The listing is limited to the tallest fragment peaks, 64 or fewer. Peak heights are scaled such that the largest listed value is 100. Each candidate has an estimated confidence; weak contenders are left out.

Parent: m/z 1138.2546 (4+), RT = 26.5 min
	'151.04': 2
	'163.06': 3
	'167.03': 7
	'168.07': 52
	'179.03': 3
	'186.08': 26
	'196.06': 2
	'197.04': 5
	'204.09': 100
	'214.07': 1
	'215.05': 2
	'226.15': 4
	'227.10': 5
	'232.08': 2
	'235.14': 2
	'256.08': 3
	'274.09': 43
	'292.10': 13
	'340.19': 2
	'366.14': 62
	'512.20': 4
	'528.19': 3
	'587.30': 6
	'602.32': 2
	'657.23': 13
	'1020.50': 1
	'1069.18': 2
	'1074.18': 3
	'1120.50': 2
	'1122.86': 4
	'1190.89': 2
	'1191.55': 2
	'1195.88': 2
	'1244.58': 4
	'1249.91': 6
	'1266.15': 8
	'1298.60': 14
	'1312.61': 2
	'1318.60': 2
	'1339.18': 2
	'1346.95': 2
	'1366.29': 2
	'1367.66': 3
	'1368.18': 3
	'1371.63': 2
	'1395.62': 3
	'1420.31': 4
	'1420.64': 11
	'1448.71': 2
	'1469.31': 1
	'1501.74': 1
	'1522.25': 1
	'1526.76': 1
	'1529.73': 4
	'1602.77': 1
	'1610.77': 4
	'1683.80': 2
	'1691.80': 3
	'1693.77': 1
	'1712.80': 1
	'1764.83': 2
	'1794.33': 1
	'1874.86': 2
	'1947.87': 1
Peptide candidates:
- VYPELPKPSISSN(HexNAc4Hex6Fuc1NeuAc1)NSKPVEDK [0.90]
Modifications: an N-glycan of composition HexNAc4Hex6Fuc1NeuAc1 on N13 | Chemical formula: C188H305N31O97 | Monoisotopic mass: 4548.9887 Da | Precursor mass error: +0.1 ppm | Intensity explained: 75% | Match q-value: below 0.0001 | Neutral mass: 4548.989 Da
Identified fragments: 587.30 [y5], 1501.74 [y14], 602.32 [b5], 1526.76 [b14], 235.14 [a2], 168.07 [oxonium HexNAc-2H2O], 186.08 [oxonium HexNAc-H2O], 204.09 [oxonium HexNAc], 274.09 [oxonium NeuAc-H2O], 292.10 [oxonium NeuAc], 366.14 [oxonium HexHexNAc], 512.20 [oxonium HexHexNAcFuc], 528.19 [oxonium Hex2HexNAc], 657.23 [oxonium HexHexNAcNeuAc], 1074.18 [Y5³⁺], 1266.15 [Y1²⁺], 1339.18 [Y1+Fuc²⁺], 1448.71 [Y3²⁺], 1529.73 [Y4²⁺], 1610.77 [Y5²⁺], 226.15 [PK internal], 227.10 [PE internal], 340.19 [PEL internal]

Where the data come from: The digest was prepared with trypsin. Fragmentation type: HCD.